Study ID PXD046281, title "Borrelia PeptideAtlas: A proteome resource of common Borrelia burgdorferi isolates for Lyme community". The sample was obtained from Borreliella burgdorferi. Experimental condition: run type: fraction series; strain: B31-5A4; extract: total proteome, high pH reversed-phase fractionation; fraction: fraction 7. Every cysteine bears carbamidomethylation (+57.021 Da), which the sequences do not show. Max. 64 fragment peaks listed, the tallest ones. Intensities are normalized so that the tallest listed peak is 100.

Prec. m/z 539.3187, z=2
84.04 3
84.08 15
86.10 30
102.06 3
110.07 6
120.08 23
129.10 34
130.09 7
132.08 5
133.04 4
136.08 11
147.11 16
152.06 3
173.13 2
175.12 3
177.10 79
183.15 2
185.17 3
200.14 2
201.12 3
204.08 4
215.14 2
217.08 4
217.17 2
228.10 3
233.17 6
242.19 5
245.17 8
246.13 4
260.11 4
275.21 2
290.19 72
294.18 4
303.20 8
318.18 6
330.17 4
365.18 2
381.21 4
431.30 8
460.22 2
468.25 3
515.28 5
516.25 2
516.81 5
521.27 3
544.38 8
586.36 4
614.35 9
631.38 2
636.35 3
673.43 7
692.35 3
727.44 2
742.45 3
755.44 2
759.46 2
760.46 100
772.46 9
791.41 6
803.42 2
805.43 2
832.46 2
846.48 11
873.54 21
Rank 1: not identified
Measured neutral mass: 1076.623 Da